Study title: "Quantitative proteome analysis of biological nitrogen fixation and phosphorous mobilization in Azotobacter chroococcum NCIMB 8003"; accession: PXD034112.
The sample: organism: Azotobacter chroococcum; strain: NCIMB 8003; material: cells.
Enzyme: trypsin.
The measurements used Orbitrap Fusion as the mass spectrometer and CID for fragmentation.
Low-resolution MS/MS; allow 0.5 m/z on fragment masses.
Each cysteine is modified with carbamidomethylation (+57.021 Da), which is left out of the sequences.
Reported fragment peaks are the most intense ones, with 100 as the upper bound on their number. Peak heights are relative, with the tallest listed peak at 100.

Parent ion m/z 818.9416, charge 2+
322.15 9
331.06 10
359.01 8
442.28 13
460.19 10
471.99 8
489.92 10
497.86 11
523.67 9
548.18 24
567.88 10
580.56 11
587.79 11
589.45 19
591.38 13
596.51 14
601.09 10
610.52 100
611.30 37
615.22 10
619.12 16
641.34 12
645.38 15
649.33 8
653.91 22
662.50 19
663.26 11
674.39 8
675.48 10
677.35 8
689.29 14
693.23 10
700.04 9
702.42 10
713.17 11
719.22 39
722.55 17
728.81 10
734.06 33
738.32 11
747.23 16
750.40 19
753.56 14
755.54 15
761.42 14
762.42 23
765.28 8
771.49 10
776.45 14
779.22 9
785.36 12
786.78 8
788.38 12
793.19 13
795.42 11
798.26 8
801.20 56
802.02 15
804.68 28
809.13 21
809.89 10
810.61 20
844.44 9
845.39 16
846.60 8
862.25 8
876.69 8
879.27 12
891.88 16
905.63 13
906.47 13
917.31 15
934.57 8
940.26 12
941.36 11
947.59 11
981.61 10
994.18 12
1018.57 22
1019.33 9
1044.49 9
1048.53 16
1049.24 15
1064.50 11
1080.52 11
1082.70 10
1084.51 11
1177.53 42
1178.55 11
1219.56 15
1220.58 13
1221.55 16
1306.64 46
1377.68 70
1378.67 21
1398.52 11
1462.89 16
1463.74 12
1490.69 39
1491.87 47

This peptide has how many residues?
It has 14 residues.

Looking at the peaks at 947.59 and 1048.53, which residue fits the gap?
Gap: 100.94 | Match: threonine (T) | Residue mass: 101.05

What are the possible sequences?
SLINEYRATEEAIK
Conf.: 0.99

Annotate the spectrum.
| m/z | ion |
|---|---|
| 331.06 | y3 |
| 442.28 | y4-H2O |
| 460.19 | y4 |
| 589.45 | y5 |
| 662.50 | y11++ |
| 702.42 | b6-H2O |
| 719.22 | y12++ |
| 761.42 | y7 |
| 876.69 | b7 |
| 947.59 | b8 |
| 1048.53 | b9 |
| 1080.52 | y9 |
| 1177.53 | b10 |
| 1178.55 | b10 iso1 |
| 1306.64 | b11 |
| 1377.68 | b12 |
| 1378.67 | b12 iso1 |
| 1490.69 | b13 |

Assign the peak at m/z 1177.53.
The annotation at m/z 1177.53 is b10, which stands for the first 10 residues (SLINEYRATE), charge 1+.